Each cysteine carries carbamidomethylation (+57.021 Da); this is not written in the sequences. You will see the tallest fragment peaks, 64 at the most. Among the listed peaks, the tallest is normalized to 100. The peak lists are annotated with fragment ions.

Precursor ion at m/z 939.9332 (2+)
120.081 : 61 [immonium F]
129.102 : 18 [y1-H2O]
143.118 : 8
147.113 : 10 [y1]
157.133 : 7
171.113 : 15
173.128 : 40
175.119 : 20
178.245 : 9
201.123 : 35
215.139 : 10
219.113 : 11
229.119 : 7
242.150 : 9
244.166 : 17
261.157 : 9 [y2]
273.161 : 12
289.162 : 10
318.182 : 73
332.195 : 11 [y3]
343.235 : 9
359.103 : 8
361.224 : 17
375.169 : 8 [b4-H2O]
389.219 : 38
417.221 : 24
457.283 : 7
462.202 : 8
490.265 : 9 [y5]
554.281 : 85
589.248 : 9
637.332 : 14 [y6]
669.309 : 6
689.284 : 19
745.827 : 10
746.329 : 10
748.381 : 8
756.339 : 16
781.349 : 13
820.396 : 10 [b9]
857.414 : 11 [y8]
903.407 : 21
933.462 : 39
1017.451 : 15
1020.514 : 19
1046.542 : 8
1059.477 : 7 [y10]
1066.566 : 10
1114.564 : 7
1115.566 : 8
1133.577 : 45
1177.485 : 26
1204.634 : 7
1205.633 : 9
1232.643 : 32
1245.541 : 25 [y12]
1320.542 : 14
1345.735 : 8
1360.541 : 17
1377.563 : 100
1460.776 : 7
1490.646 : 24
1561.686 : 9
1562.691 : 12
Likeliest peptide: GSFTGAIGESDGYFGTANK
Probability: 90%
Mods: none
Formula: C82H119N21O30
Error: +4.6 ppm
Measured neutral mass: 1877.852 Da
Order taken from the database: G1-I7, G8-E9, S10-D11, G12-Y13, G15-T16
Apparently also in the isolation window: NASM[Oxidation]NIVSIGQGGLGMGTR, charge 2, m/z 939.96; its peaks: y1 175.119, y8 748.381, y10 933.462, y11 1046.542, y12 1133.577, y13 1232.643, y14 1345.735

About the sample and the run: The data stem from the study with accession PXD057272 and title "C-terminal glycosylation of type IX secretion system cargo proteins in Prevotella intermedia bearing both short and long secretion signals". The sample analysed here came from Prevotella intermedia ATCC 25611 = DSM 20706. Sample details: strain: ATCC 25611; medium: brain-heart infusion and tryptic soy broth with hemin, vitamin K and cysteine; time: 24 h growth. The peptides result from digestion with trypsin. For these measurements the instrument was Orbitrap Fusion Lumos.